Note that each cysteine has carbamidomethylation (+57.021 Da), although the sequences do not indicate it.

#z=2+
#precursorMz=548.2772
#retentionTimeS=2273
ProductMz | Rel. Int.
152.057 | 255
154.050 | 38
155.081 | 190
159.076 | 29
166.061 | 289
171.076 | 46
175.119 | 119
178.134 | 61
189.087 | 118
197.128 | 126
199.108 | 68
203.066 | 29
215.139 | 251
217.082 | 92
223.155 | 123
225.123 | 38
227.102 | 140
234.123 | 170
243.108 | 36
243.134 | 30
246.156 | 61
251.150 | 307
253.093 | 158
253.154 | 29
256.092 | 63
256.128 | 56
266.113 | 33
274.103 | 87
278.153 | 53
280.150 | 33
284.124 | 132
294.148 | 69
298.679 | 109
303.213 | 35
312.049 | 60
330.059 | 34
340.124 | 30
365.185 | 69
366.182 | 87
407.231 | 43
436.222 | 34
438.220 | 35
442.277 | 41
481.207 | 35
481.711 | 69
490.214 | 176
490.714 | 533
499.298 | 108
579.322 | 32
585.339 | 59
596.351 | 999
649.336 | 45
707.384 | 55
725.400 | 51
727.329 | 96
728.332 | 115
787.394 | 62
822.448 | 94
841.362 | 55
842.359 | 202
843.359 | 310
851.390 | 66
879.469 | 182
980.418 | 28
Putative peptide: SEGPEPGPVAR (near certain, 99%)
Modified residues: none; Calculated monoisotopic mass: 1094.5356 Da; Precursor mass error: +3.8 ppm; Matched intensity: 33%; Bond coverage: 8 of 10; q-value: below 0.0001; From protein: Cyclopropane-fatty-acyl-phospholipid synthase (cfa, Q5LS52); Taxon: Ruegeria pomeroyi; Measured neutral mass: 1094.540 Da; Stretches of unproven order: S1-E2, P8-V9
Peaks accounted for: y1 = 175.119, a2 = 189.087, b2 = 217.082, y2 = 246.156, b3-H2O = 256.092, int EGP-H2O = 266.113, b3 = 274.103, int EGP = 284.124, y6²⁺ = 298.679, y4 = 442.277, y5 = 499.298, y6-NH3 = 579.322, y6 = 596.351, y7-H2O = 707.384, y7 = 725.400, y8 = 822.448, y9 = 879.469

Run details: Species in the dataset: Alteromonas macleodii and Ruegeria pomeroyi DSS-3. Experimental condition: strain: DSS-3; material: cells; medium: glucose + acetate. The digestion used trypsin. Analysis was carried out on Orbitrap Fusion.